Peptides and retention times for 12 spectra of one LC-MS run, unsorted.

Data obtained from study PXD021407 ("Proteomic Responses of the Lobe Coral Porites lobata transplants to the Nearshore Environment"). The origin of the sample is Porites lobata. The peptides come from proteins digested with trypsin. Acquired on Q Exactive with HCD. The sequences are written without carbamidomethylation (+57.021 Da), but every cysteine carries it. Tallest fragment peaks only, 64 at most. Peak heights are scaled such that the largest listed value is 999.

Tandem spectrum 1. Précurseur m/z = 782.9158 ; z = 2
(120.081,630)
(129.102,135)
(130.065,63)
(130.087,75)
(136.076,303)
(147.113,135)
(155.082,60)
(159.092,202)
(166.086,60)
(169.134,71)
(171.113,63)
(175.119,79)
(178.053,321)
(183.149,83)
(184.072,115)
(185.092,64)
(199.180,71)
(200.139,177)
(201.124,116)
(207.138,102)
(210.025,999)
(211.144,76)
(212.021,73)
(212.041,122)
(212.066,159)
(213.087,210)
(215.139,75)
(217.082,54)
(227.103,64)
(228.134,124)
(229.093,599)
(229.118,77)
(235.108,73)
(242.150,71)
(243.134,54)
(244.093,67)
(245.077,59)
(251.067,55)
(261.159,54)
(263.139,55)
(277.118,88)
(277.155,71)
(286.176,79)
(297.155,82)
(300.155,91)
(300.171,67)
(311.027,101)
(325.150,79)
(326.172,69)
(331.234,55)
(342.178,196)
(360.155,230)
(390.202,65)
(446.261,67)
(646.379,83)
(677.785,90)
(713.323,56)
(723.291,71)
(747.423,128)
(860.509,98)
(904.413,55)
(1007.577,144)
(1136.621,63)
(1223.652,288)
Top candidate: NNISEFLTSIDLAK - almost certain, 99%
Peak annotations:
m/z 147.113: y1
m/z 331.234: y3
m/z 446.261: y4
m/z 646.379: y6
m/z 747.423: y7
m/z 860.509: y8
m/z 1007.577: y9
m/z 1136.621: y10
m/z 1223.652: y11
m/z 229.093: b2
m/z 342.178: b3
m/z 129.102: y1-H2O
m/z 130.087: y1-NH3
m/z 200.139: y2-H2O
m/z 201.124: y2-NH3
m/z 212.066: b2-NH3
m/z 325.150: b3-NH3
m/z 300.155: internal DLA
m/z 390.202: internal EFL
m/z 120.081: imm F
RT (min): 85.4

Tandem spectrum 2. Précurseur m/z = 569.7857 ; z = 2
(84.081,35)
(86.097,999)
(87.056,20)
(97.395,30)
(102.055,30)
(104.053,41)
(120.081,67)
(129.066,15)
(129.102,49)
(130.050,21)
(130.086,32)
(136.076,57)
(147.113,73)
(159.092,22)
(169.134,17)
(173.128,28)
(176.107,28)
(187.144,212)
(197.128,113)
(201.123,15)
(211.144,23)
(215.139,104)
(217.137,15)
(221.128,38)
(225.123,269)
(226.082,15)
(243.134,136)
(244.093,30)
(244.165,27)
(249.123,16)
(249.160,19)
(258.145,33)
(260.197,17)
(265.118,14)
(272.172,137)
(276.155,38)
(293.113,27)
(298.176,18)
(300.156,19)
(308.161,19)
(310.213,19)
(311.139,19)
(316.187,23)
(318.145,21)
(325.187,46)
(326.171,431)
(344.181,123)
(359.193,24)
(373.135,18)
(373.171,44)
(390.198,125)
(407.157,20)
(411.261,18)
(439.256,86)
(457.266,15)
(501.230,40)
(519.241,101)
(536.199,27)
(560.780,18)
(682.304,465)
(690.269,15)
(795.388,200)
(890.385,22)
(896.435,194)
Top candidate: [Acetyl]-SITLYENEK - almost certain, 99%
Peak annotations:
m/z 147.113: y1
m/z 276.155: y2
m/z 390.198: y3
m/z 519.241: y4
m/z 682.304: y5
m/z 795.388: y6
m/z 896.435: y7
m/z 130.050: b1
m/z 243.134: b2
m/z 344.181: b3
m/z 457.266: b4
m/z 129.102: y1-H2O
m/z 130.086: y1-NH3
m/z 258.145: y2-H2O
m/z 373.171: y3-NH3
m/z 501.230: y4-H2O
m/z 225.123: b2-H2O
m/z 326.171: b3-H2O
m/z 439.256: b4-H2O
m/z 102.055: a1
m/z 215.139: a2
m/z 316.187: a3
m/z 560.780: precursor-H2O++
m/z 226.082: internal EN-H2O
m/z 244.093: internal EN
m/z 265.118: internal YE-CO
m/z 293.113: internal YE
m/z 373.135: internal ENE
m/z 407.157: internal YEN
m/z 536.199: internal YENE
m/z 84.081: imm K-NH3
m/z 86.097: imm L/I
m/z 87.056: imm N
m/z 136.076: imm Y
RT (min): 54.5

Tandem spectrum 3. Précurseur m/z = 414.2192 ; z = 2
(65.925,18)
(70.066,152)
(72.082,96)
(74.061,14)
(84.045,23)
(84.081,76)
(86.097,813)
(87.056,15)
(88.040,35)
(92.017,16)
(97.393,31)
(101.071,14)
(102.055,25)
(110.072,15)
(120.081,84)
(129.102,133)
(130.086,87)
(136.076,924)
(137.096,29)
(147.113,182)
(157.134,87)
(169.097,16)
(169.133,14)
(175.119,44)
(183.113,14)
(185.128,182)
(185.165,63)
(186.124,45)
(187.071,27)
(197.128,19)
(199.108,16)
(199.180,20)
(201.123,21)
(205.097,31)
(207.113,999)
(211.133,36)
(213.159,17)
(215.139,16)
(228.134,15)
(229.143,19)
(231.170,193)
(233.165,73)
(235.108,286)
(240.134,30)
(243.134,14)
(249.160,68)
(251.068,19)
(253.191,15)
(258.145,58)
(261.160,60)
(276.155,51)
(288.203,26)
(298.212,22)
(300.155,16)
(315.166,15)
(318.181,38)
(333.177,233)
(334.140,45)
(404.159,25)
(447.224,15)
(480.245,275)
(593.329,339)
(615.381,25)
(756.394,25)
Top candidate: AYLFGEK - almost certain, 99%
Peak annotations:
m/z 147.113: y1
m/z 276.155: y2
m/z 333.177: y3
m/z 480.245: y4
m/z 593.329: y5
m/z 756.394: y6
m/z 235.108: b2
m/z 129.102: y1-H2O
m/z 130.086: y1-NH3
m/z 258.145: y2-H2O
m/z 315.166: y3-H2O
m/z 207.113: a2
m/z 187.071: internal GE
m/z 205.097: internal FG
m/z 233.165: internal LF-CO
m/z 261.160: internal LF
m/z 318.181: internal LFG
m/z 334.140: internal FGE
m/z 447.224: internal LFGE
m/z 84.045: imm E-H2O
m/z 84.081: imm K-NH3
m/z 86.097: imm L/I
m/z 102.055: imm E
m/z 120.081: imm F
m/z 136.076: imm Y
RT (min): 46.5

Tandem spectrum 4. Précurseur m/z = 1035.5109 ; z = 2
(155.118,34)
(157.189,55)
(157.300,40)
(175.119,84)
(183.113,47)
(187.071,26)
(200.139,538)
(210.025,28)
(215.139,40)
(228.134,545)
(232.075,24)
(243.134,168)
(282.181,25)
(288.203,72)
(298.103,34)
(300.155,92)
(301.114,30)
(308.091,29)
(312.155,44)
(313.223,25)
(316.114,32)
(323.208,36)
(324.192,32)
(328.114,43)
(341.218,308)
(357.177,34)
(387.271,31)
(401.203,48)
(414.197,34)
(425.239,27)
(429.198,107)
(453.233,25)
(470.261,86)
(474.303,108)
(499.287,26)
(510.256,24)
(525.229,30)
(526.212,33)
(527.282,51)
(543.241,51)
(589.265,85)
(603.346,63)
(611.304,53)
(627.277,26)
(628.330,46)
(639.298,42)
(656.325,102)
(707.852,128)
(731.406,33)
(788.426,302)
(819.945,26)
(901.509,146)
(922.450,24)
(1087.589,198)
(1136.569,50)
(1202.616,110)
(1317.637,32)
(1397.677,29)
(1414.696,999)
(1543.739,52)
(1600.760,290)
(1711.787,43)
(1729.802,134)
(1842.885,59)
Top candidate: NILEGEPDDWLGQESVLR - almost certain, 99%
Peak annotations:
m/z 175.119: y1
m/z 288.203: y2
m/z 387.271: y3
m/z 474.303: y4
m/z 603.346: y5
m/z 731.406: y6
m/z 788.426: y7
m/z 901.509: y8
m/z 1087.589: y9
m/z 1202.616: y10
m/z 1317.637: y11
m/z 1414.696: y12
m/z 707.852: y12++
m/z 1543.739: y13
m/z 1600.760: y14
m/z 1729.802: y15
m/z 1842.885: y16
m/z 228.134: b2
m/z 341.218: b3
m/z 470.261: b4
m/z 527.282: b5
m/z 656.325: b6
m/z 1397.677: y12-NH3
m/z 1711.787: y15-H2O
m/z 323.208: b3-H2O
m/z 324.192: b3-NH3
m/z 453.233: b4-NH3
m/z 510.256: b5-NH3
m/z 639.298: b6-NH3
m/z 200.139: a2
m/z 313.223: a3
m/z 499.287: a5
m/z 628.330: a6
m/z 187.071: internal EG
m/z 215.139: internal LE-CO
m/z 243.134: internal LE
m/z 298.103: internal EGE-H2O
m/z 300.155: internal LEG
m/z 316.114: internal EGE
m/z 328.114: internal PDD
m/z 429.198: internal LEGE
m/z 627.277: internal PDDWL
RT (min): 77.4

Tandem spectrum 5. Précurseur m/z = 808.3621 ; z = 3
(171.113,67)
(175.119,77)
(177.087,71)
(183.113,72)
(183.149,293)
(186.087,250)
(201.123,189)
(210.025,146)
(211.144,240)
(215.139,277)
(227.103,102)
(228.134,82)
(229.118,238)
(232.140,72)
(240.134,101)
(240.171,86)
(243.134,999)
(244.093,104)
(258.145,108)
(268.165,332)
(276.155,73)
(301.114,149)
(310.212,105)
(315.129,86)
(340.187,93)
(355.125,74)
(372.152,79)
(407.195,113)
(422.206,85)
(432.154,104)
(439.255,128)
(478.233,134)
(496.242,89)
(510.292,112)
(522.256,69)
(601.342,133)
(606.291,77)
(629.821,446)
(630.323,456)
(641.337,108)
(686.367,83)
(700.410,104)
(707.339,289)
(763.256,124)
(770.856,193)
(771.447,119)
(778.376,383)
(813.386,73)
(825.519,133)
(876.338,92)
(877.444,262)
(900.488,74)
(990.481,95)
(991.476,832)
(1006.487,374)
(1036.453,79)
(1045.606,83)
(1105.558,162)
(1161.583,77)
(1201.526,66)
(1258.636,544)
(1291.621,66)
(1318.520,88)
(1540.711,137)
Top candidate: NADMSEDIQQDAVEVATQAMEK - almost certain, 99%
Peak annotations:
m/z 276.155: y2
m/z 407.195: y3
m/z 478.233: y4
m/z 606.291: y5
m/z 707.339: y6
m/z 778.376: y7
m/z 877.444: y8
m/z 1006.487: y9
m/z 1105.558: y10
m/z 1291.621: y12
m/z 186.087: b2
m/z 301.114: b3
m/z 432.154: b4
m/z 763.256: b7
m/z 876.338: b8
m/z 1318.520: b12
m/z 258.145: y2-H2O
m/z 315.129: internal QDA
m/z 372.152: internal QQD
Probable co-eluting peptide: LEIPGLPELTEMGSK (2+), giving b2 243.134, y4 422.206, b5 510.292, y9 991.476, y11 1161.583, y12 1258.636
RT (min): 81.5

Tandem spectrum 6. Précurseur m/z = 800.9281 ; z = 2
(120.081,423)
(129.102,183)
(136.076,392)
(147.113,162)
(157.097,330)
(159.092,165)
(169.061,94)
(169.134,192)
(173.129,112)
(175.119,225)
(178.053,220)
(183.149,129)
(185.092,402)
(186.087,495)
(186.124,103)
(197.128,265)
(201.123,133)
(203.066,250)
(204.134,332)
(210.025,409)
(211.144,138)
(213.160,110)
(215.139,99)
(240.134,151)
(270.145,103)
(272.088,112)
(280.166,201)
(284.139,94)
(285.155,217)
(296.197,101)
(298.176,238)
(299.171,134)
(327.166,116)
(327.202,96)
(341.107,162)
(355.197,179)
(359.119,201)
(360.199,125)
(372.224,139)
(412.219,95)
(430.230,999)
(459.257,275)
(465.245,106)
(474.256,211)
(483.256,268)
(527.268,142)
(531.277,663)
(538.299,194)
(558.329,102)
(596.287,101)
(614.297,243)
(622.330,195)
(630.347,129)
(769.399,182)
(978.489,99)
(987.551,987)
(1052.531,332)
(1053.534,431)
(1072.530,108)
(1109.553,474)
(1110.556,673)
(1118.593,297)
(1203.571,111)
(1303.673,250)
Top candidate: SPLGQMPFLVTPEGK - almost certain, 99%
Peak annotations:
m/z 147.113: y1
m/z 204.134: y2
m/z 430.230: y4
m/z 531.277: y5
m/z 630.347: y6
m/z 987.551: y9
m/z 1118.593: y10
m/z 1303.673: y12
m/z 185.092: b2
m/z 298.176: b3
m/z 355.197: b4
m/z 483.256: b5
m/z 614.297: b6
m/z 129.102: y1-H2O
m/z 186.124: y2-H2O
m/z 412.219: y4-H2O
m/z 280.166: b3-H2O
m/z 465.245: b5-H2O
m/z 596.287: b6-H2O
m/z 157.097: a2
m/z 327.202: a4
m/z 173.129: internal VT-CO
m/z 183.149: internal PL-CO
m/z 186.087: internal GQ
m/z 201.123: internal VT
m/z 211.144: internal PL
m/z 213.160: internal LV
m/z 299.171: internal LGQ
m/z 527.268: internal PLGQM
m/z 558.329: internal PFLVT
m/z 120.081: imm F
RT (min): 72.6

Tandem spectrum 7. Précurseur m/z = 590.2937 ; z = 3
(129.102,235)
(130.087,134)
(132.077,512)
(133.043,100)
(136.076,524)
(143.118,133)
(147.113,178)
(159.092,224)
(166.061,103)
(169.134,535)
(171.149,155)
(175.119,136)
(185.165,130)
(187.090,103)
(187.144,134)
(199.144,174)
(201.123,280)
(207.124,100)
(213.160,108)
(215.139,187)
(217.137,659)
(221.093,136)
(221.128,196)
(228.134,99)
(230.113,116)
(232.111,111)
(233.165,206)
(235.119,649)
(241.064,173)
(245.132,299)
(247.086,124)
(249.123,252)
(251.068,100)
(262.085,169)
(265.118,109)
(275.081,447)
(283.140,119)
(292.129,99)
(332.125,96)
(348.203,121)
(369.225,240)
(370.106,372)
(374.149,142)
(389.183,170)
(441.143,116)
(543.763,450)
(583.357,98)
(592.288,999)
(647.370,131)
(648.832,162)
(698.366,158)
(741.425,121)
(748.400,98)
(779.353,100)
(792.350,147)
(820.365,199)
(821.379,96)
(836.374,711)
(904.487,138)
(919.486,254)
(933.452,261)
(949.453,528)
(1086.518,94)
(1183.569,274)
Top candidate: NCVVLPHIGSAEESTR - almost certain, 99%
Peak annotations:
m/z 175.119: y1
m/z 779.353: y7
m/z 836.374: y8
m/z 949.453: y9
m/z 1086.518: y10
m/z 543.763: y10++
m/z 1183.569: y11
m/z 592.288: y11++
m/z 648.832: y12++
m/z 698.366: y13++
m/z 275.081: b2
m/z 374.149: b3
m/z 247.086: a2
m/z 348.203: internal LPH
m/z 133.043: imm C(cam)
RT (min): 48.1

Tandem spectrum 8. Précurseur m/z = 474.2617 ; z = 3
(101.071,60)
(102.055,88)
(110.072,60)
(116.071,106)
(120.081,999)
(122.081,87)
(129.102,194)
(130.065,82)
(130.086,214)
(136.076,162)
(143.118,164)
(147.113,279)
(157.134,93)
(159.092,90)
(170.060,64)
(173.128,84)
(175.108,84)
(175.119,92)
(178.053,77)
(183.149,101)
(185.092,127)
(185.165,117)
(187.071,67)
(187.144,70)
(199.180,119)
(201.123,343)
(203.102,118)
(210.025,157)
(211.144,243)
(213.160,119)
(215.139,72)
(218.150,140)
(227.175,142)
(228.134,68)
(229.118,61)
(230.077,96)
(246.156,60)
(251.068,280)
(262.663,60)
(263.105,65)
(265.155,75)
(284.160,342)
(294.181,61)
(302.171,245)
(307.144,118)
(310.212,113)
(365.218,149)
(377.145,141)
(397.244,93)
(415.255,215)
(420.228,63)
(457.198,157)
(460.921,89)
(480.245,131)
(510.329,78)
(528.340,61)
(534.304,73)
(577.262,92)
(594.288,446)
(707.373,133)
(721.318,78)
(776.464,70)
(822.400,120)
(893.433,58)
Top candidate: TTVLLADINDFAK - almost certain, 99%
Peak annotations:
m/z 147.113: y1
m/z 218.150: y2
m/z 365.218: y3
m/z 480.245: y4
m/z 594.288: y5
m/z 707.373: y6
m/z 822.400: y7
m/z 893.433: y8
m/z 203.102: b2
m/z 302.171: b3
m/z 415.255: b4
m/z 528.340: b5
m/z 129.102: y1-H2O
m/z 130.086: y1-NH3
m/z 201.123: y2-NH3
m/z 577.262: y5-NH3
m/z 185.092: b2-H2O
m/z 284.160: b3-H2O
m/z 397.244: b4-H2O
m/z 510.329: b5-H2O
m/z 175.108: a2
m/z 185.165: internal VL-CO
m/z 187.071: internal AD
m/z 199.180: internal LL-CO
m/z 213.160: internal VL
m/z 227.175: internal LL
m/z 228.134: internal IN
m/z 229.118: internal DI
m/z 230.077: internal ND
m/z 263.105: internal DF
m/z 377.145: internal NDF
m/z 120.081: imm F
RT (min): 73.8

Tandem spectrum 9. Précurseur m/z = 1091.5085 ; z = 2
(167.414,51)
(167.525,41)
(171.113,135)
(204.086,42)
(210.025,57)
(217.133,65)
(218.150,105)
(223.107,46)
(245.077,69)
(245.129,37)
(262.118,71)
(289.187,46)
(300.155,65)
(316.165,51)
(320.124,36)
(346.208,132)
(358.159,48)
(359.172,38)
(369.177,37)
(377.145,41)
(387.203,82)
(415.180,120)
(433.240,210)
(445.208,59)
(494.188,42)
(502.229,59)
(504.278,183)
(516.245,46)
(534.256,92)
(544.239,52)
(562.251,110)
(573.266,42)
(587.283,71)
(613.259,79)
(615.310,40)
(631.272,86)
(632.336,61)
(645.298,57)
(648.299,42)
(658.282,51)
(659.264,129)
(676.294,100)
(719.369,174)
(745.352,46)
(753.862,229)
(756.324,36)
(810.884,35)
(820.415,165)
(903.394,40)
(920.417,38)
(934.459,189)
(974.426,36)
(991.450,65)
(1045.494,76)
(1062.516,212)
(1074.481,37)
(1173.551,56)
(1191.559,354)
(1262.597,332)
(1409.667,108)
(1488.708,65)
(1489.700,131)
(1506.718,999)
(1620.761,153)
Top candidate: GLEDFNPFAEQNTSQASGAAK - almost certain, 99%
Peak annotations:
m/z 218.150: y2
m/z 289.187: y3
m/z 346.208: y4
m/z 433.240: y5
m/z 504.278: y6
m/z 632.336: y7
m/z 719.369: y8
m/z 820.415: y9
m/z 934.459: y10
m/z 1062.516: y11
m/z 1191.559: y12
m/z 1262.597: y13
m/z 1409.667: y14
m/z 1506.718: y15
m/z 753.862: y15++
m/z 1620.761: y16
m/z 810.884: y16++
m/z 171.113: b2
m/z 300.155: b3
m/z 415.180: b4
m/z 562.251: b5
m/z 676.294: b6
m/z 920.417: b8
m/z 991.450: b9
m/z 615.310: y7-NH3
m/z 1045.494: y11-NH3
m/z 1173.551: y12-H2O
m/z 587.283: y12-H2O++
m/z 1488.708: y15-H2O
m/z 1489.700: y15-NH3
m/z 745.352: y15-NH3++
m/z 544.239: b5-H2O
m/z 658.282: b6-H2O
m/z 659.264: b6-NH3
m/z 756.324: b7-NH3
m/z 903.394: b8-NH3
m/z 974.426: b9-NH3
m/z 534.256: a5
m/z 648.299: a6
m/z 217.133: internal PF-CO
m/z 245.077: internal ED
m/z 245.129: internal PF
m/z 262.118: internal FN
m/z 316.165: internal PFA
m/z 358.159: internal LED
m/z 359.172: internal FNP
m/z 377.145: internal DFN
m/z 445.208: internal PFAE
m/z 573.266: internal PFAEQ
RT (min): 67.7

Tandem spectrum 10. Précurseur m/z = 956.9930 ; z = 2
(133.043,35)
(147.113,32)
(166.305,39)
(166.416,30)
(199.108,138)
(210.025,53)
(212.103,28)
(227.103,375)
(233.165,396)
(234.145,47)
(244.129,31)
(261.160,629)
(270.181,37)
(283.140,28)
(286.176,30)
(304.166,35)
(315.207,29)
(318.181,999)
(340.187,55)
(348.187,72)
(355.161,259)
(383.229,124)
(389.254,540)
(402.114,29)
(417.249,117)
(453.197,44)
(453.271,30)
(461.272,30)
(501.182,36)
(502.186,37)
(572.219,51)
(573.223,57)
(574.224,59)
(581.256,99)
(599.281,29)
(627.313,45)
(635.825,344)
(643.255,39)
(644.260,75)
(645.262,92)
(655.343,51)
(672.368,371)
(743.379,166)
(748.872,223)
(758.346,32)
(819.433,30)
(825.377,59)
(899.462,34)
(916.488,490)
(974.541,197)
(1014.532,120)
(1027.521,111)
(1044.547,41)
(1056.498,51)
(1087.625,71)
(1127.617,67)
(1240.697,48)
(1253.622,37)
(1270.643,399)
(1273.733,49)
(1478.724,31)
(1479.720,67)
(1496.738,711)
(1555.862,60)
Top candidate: FLGVPEPEQPFPNLNSK - almost certain, 99%
Peak annotations:
m/z 147.113: y1
m/z 234.145: y2
m/z 348.187: y3
m/z 461.272: y4
m/z 672.368: y6
m/z 819.433: y7
m/z 916.488: y8
m/z 1044.547: y9
m/z 1270.643: y11
m/z 635.825: y11++
m/z 1496.738: y13
m/z 748.872: y13++
m/z 261.160: b2
m/z 318.181: b3
m/z 417.249: b4
m/z 655.343: y6-NH3
m/z 899.462: y8-NH3
m/z 1027.521: y9-NH3
m/z 1253.622: y11-NH3
m/z 627.313: y11-NH3++
m/z 1478.724: y13-H2O
m/z 1479.720: y13-NH3
m/z 233.165: a2
m/z 389.254: a4
m/z 199.108: internal PE-CO
m/z 212.103: internal PN
m/z 227.103: internal PE
m/z 270.181: internal LGV
m/z 355.161: internal PEQ
m/z 453.197: internal PEPE
m/z 581.256: internal PEPEQ
m/z 599.281: internal PEQPF
RT (min): 71.1

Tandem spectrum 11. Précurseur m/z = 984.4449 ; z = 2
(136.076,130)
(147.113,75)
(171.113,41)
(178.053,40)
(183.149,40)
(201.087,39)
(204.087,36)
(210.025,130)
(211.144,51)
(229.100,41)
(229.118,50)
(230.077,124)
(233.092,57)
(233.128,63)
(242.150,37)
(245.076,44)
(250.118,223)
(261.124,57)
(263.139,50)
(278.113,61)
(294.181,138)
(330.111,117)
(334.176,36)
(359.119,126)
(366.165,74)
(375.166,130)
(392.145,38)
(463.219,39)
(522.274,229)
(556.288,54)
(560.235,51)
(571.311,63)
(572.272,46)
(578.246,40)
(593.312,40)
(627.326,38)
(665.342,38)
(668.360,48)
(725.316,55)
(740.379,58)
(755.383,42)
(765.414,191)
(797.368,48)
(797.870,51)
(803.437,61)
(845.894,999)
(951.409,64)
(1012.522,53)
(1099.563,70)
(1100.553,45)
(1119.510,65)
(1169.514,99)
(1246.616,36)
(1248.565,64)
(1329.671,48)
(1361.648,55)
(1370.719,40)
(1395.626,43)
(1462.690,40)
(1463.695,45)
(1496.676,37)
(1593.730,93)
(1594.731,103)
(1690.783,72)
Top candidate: NYPPTFEYTDFAPMFK - almost certain, 99%
Peak annotations:
m/z 147.113: y1
m/z 294.181: y2
m/z 522.274: y4
m/z 593.312: y5
m/z 740.379: y6
m/z 1119.510: y9
m/z 1248.565: y10
m/z 1395.626: y11
m/z 1496.676: y12
m/z 1593.730: y13
m/z 797.368: y13++
m/z 1690.783: y14
m/z 845.894: y14++
m/z 278.113: b2
m/z 375.166: b3
m/z 250.118: a2
m/z 229.100: internal PM
m/z 233.128: internal YP-CO
m/z 261.124: internal YP
m/z 572.272: internal PPTFE
m/z 136.076: imm Y
m/z 797.870: y13++ M+1
m/z 1594.731: y13 M+1
RT (min): 82.3

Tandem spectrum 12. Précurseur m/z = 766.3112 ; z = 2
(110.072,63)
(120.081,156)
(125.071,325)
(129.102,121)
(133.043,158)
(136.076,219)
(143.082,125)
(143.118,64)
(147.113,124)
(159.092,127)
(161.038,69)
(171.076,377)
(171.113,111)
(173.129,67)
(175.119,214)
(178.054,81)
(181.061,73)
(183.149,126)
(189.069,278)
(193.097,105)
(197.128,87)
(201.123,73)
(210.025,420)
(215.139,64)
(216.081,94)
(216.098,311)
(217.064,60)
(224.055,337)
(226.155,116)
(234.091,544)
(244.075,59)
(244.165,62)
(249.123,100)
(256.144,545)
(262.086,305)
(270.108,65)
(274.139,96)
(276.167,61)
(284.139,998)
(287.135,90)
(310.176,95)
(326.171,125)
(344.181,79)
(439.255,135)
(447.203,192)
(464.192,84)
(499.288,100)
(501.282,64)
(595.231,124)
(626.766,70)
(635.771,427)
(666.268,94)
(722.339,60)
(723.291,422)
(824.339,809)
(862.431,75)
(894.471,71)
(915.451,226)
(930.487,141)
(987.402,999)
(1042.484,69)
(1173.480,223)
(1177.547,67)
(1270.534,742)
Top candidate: CTPWYTGAMCER - almost certain, 99%
Peak annotations:
m/z 175.119: y1
m/z 464.192: y3
m/z 595.231: y4
m/z 666.268: y5
m/z 723.291: y6
m/z 824.339: y7
m/z 987.402: y8
m/z 1173.480: y9
m/z 1270.534: y10
m/z 635.771: y10++
m/z 262.086: b2
m/z 287.135: y2-NH3
m/z 626.766: y10-H2O++
m/z 244.075: b2-H2O
m/z 133.043: a1
m/z 234.091: a2
m/z 256.144: internal PW-CO
m/z 284.139: internal PW
m/z 447.203: internal PWY
m/z 136.076: imm Y
m/z 159.092: imm W
RT (min): 55.1